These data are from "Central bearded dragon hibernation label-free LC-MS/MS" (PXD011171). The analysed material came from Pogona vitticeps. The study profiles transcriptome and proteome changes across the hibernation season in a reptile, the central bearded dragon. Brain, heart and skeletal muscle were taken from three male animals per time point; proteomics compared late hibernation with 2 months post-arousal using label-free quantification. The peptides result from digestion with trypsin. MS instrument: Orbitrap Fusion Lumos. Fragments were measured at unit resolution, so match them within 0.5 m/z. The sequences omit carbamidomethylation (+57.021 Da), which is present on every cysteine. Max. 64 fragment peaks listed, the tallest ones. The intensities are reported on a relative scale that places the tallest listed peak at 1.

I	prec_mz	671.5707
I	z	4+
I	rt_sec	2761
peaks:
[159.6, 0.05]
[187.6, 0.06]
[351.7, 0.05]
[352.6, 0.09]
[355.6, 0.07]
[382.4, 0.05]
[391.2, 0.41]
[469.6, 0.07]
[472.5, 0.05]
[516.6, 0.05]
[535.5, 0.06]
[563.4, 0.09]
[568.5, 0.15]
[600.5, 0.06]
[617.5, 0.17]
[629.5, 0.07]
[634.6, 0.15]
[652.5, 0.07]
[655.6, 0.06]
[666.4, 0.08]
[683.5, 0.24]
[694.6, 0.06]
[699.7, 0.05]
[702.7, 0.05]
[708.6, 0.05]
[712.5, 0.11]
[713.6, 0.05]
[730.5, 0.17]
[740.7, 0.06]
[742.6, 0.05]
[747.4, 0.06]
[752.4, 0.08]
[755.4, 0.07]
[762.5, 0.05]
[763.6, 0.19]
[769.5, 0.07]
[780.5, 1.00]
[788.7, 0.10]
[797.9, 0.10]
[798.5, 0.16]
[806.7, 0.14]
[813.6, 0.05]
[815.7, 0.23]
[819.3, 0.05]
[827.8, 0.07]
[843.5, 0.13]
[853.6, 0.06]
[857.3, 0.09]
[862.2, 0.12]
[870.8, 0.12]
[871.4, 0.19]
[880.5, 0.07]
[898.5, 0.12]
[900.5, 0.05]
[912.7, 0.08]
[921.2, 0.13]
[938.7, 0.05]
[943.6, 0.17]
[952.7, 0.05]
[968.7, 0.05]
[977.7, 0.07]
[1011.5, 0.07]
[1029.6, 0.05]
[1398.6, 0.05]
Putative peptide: DVKNCIIWGNHSSTQYPDVNHAK
Confidence: 99%
Mods: only the fixed ones
Formula: C116H175N35O37S
Calculated mass: 2682.2609 Da
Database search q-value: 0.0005
Source protein: Malate dehydrogenase (MDH1, A0A6J0UFW8)
Location: 177-199
Measured neutral mass: 2682.254 Da
Residues the ladder does not order: D1-C5, G9-N10, H11-Q15, V19-K23
Ions assigned: y5 568.5 | y6 +D 683.5 | y7 +P 780.5 | y8 +Y 943.6 | y8(2+) 472.5 | y13(2+) 742.6 | y16(2+) +WGN 921.2 | y17(2+) +I 977.7 | b5 617.5 | b6 +I 730.5 | b7 +I 843.5 | b8 +W 1029.6 | b16(2+) 952.7 | y6-NH3 666.4 | y7-H2O 762.5 | y7-NH3 763.6 | y17-H2O(2+) 968.7 | b6-H2O 712.5 | b15-H2O(2+) 862.2 | a7 815.7 | b6-H2O isotope 713.6